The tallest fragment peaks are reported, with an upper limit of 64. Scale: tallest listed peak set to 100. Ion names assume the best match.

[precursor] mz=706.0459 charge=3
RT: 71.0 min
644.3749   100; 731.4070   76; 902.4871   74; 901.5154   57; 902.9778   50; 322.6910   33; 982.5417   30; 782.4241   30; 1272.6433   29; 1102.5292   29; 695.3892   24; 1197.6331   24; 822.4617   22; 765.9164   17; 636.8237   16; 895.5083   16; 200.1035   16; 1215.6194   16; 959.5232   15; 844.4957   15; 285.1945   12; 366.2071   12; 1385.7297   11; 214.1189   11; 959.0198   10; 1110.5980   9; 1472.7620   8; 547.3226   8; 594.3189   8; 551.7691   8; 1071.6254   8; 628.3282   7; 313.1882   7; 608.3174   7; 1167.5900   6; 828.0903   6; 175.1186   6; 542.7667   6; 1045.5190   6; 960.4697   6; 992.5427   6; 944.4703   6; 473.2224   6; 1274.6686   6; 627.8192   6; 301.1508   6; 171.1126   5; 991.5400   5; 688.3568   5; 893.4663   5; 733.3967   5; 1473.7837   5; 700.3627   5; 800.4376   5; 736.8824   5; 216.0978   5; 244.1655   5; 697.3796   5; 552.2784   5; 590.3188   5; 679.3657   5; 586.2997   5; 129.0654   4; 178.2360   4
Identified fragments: y1+ +R 175.1186, y5+ 547.3226, y6+ +P 644.3749, y6++ 322.6910, y7+ +S 731.4070, y7++ 366.2071, y8+ +L 844.4957, y9+ +G 901.5154, y11+ +GL 1071.6254, y15++ 765.9164, y16++ +L 822.4617, y17++ +C(+57.02) 902.4871, y18++ +L 959.0198, b2+ +AG 129.0654, b3+ +A 200.1035, b4+ +L 313.1882, b5+ +C(+57.02) 473.2224, b6+ +L 586.2997, b9+ +SRD 944.4703, b10+ +T 1045.5190, b11+ +G 1102.5292, b11++ 551.7691, b12+ +L 1215.6194, b12++ 608.3174, b13+ +G 1272.6433, b13++ 636.8237, b14+ +L 1385.7297, b15+ +S 1472.7620, b15++ 736.8824, y17-H2O++ 893.4663, b11-H2O++ 542.7667, b13-H2O++ 627.8192, a4+ 285.1945, precursor-NH3+++ 700.3627, internal-GL 171.1126, y18++ isotope 959.5232
Proposed peptide: AGALC(+57.02)LSRDTGLGLSPTASLR [99%]
Formula: C88H154N28O30S
Calculated mass: 2115.1106 Da
Share of listed intensity explained: 69%
From protein: Alpha-2-macroglobulin (A2M, Q7SIH1)
Observed mass: 2115.116 Da
Probably mixed in: VNSQSLSPYLFR, charge 2, m/z 705.88; its peaks: b2+ 214.1189, b3+ 301.1508, y5+ 695.3892, y6+ 782.4241, y7+ 895.5083, y8+ 982.5417, y9+ 1110.5980, y10+ 1197.6331

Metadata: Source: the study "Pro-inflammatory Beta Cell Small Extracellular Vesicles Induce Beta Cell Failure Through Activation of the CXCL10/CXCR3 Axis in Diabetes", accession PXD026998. Sample origin: Mus musculus. Sample details: strain: MIN6; material: small extracellular vesicles from beta cells; treatment: pro-inflammatory cytokines. Enzyme used for proteolysis: trypsin. Instrument: Orbitrap Fusion Lumos, HCD.